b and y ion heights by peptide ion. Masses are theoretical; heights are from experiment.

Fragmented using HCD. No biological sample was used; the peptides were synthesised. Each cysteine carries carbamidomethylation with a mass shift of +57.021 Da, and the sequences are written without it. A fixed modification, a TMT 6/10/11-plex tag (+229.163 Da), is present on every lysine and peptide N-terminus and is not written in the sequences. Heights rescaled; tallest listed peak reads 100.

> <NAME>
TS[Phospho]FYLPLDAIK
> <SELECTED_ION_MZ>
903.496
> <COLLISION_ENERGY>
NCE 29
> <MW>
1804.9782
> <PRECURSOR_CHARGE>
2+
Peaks
331.218=17%[b1+] 376.276=40%[y1+] 489.360=10%[y2+] 498.216=15%[b2+]
560.397=68%[y3+] 645.285=3%[b3+] 675.424=8%[y4+] 788.508=3%[y5+]
808.348=24%[b4+] 885.561=100%[y6+] 921.432=52%[b5+] 998.645=23%[y7+]
1131.569=2%[b7+] 1161.708=12%[y8+] 1246.596=17%[b8+] 1308.776=20%[y9+]
1317.633=4%[b9+] 1430.717=5%[b10+]

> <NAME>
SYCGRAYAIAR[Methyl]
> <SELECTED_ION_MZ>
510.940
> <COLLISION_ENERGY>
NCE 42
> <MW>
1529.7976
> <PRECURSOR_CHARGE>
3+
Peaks
189.135=100%[y1+] 260.172=13%[y2+] 317.202=21%[b1+] 373.256=18%[y3+]
417.751=2%[y7++] 427.213=13%[b5++] 444.293=40%[y4+] 446.262=4%[y8++]
462.732=4%[b6++] 480.266=27%[b2+] 526.277=5%[y9++] 544.263=16%[b7++]
579.782=31%[b8++] 607.356=27%[y5+] 607.809=6%[y10++] 636.324=10%[b9++]
640.296=16%[b3+] 671.842=5%[b10++] 678.393=30%[y6+] 697.318=9%[b4+]
1087.519=3%[b7+] 1158.556=4%[b8+]

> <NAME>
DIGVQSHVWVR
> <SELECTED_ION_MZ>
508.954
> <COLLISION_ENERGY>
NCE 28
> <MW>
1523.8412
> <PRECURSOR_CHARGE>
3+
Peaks
175.119=25%[y1+] 348.701=50%[y5++] 392.217=38%[y6++] 460.267=100%[y3+]
483.764=75%[b7++] 515.303=100%[b3+] 533.298=50%[b8++] 559.335=100%[y4+]
614.371=88%[b4+] 626.338=12%[b9++] 675.872=25%[b10++] 696.394=38%[y5+]
742.430=38%[b5+] 783.426=50%[y6+] 829.462=38%[b6+]

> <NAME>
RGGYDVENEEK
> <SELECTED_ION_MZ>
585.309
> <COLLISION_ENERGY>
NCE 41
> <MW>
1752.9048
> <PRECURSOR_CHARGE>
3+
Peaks
193.639=1%[b1++] 250.661=1%[b3++] 332.192=2%[b4++] 376.276=25%[y1+]
386.271=3%[b1+] 389.706=100%[b5++] 439.240=5%[b6++] 503.761=11%[b7++]
505.318=17%[y2+] 560.783=7%[b8++] 625.304=2%[b9++] 634.361=9%[y3+]
663.378=2%[b4+] 748.404=11%[y4+] 778.405=23%[b5+] 877.446=8%[y5+]
976.515=4%[y6+] 1006.516=5%[b7+] 1120.558=1%[b8+]

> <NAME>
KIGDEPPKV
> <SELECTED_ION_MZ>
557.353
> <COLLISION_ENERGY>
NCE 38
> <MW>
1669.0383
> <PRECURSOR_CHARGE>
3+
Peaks
286.702=2%[y3++] 294.218=8%[b1++] 335.228=13%[y4++] 350.760=5%[b2++]
379.270=4%[b3++] 436.784=100%[b4++] 475.344=6%[y2+] 501.305=42%[b5++]
549.832=16%[b6++] 572.397=23%[y3+] 587.428=3%[b1+] 669.450=40%[y4+]
798.492=15%[y5+] 872.561=12%[b4+] 913.519=1%[y6+] 970.541=5%[y7+]
1001.603=9%[b5+] 1083.625=3%[y8+]

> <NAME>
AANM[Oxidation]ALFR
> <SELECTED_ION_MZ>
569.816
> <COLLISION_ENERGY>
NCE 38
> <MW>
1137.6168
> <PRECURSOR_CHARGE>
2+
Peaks
175.119=100%[y1+] 301.207=26%[b1+] 322.187=9%[y2+] 372.244=17%[b2+]
435.271=5%[y3+] 486.287=31%[b3+] 506.309=16%[y4+] 633.323=11%[b4+]
704.360=19%[b5+] 817.444=11%[b6+] 838.424=3%[y7+] 964.512=4%[b7+]

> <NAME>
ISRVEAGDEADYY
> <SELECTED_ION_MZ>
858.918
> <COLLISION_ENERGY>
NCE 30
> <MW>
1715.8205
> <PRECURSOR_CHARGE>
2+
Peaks
182.081=3%[y1+] 343.254=2%[b1+] 345.145=7%[y2+] 443.271=1%[b6++]
529.296=40%[b8++] 586.387=1%[b3+] 593.817=13%[b9++] 629.335=7%[b10++]
686.849=100%[b11++] 768.381=12%[b12++] 814.498=2%[b5+] 1057.584=3%[b8+]
1186.627=2%[b9+] 1257.664=1%[b10+] 1372.691=4%[b11+]

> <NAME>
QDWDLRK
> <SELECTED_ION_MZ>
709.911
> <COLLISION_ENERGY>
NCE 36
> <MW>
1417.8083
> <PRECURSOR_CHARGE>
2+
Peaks
358.229=16%[b1+] 376.276=38%[y1+] 380.748=2%[y4++] 473.256=45%[b2+]
473.787=39%[y5++] 522.277=5%[b6++] 532.377=3%[y2+] 645.461=100%[y3+]
659.335=5%[b3+] 760.488=4%[y4+] 774.362=90%[b4+] 887.446=6%[b5+]
946.567=25%[y5+] 1043.547=11%[b6+]

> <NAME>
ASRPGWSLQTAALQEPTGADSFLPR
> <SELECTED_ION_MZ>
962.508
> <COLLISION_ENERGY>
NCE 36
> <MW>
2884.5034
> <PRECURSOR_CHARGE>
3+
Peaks
175.119=11%[y1+] 272.172=15%[y2+] 272.674=1%[b3++] 301.207=4%[b1+]
385.256=5%[y3+] 442.751=2%[b6++] 486.267=2%[b7++] 530.775=7%[y10++]
532.324=4%[y4+] 542.809=3%[b8++] 544.340=5%[b3+] 606.838=22%[b9++]
619.356=49%[y5+] 657.362=30%[b10++] 692.880=63%[b11++] 728.399=98%[b12++]
734.383=9%[y6+] 784.941=39%[b13++] 805.420=6%[y7+] 848.970=36%[b14++]
862.442=18%[y8+] 884.494=3%[b6+] 913.492=32%[b15++] 962.018=3%[b16++]
963.489=24%[y9+] 971.526=3%[b7+] 1060.542=100%[y10+] 1084.610=6%[b8+]
1134.084=6%[b20++] 1177.601=3%[b21++] 1189.585=26%[y11+] 1212.669=5%[b9+]
1313.716=2%[b10+] 1317.643=17%[y12+] 1384.753=4%[b11+] 1430.727=10%[y13+]
1455.791=8%[b12+] 1501.765=7%[y14+] 1568.875=5%[b13+] 1825.976=3%[b15+]

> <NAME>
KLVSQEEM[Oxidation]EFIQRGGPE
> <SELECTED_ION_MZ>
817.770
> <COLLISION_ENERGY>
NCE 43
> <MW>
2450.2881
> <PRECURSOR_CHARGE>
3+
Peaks
148.060=18%[y1+] 245.113=75%[y2+] 294.218=90%[b1++] 302.135=7%[y3+]
350.760=100%[b2++] 359.156=5%[y4+] 400.294=79%[b3++] 443.810=51%[b4++]
507.839=64%[b5++] 515.257=24%[y5+] 572.361=75%[b6++] 587.428=56%[b1+]
636.882=75%[b7++] 643.316=26%[y6+] 700.512=30%[b2+] 756.400=29%[y7+]
799.581=24%[b3+] 886.613=12%[b4+] 903.468=45%[y8+] 1032.511=22%[y9+]
1272.756=6%[b7+]